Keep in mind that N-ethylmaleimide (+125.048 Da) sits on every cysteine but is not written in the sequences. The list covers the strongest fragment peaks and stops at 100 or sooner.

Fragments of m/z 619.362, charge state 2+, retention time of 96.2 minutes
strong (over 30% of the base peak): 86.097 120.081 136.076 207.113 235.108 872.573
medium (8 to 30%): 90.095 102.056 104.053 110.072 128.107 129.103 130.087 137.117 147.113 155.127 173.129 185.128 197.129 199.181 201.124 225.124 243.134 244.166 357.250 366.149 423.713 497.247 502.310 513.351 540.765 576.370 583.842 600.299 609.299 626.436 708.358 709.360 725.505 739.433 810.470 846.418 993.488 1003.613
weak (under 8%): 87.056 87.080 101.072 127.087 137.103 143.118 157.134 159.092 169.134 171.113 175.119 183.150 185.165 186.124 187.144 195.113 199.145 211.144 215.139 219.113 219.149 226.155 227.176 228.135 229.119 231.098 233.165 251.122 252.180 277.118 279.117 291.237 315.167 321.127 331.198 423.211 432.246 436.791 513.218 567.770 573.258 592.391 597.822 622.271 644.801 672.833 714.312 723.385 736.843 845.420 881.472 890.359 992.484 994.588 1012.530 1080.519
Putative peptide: AYMFVLRPIK 98%
Modifications: none
Calculated monoisotopic mass: 1236.7053 Da
Share of listed intensity explained: 50%
Bonds covered: 8 of 9
Fragment ions:
86.10 L/I immonium
104.05 M immonium
120.08 F immonium
129.10 y1-18
130.09 y1-17
136.08 Y immonium
147.11 y1
183.15 internal PI-28
207.11 a2
211.14 internal PI
235.11 b2
251.12 internal MF-28
279.12 internal MF
357.25 y3
366.15 b3
436.79 y7^2
502.31 y8^2
513.22 b4
513.35 y4
583.84 y9^2
626.44 y5
725.51 y6
872.57 y7
881.47 b7
1003.61 y8

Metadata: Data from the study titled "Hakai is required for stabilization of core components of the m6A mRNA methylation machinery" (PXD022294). Material from Drosophila melanogaster was analysed. Recorded for this sample: strain: S2R+; material: cells; silac mix: Hakai knockdown (heavy) vs lacZ control knockdown (light), forward. Proteolysis was carried out with trypsin. Spectra were acquired by HCD fragmentation; the instrument was Q Exactive Plus.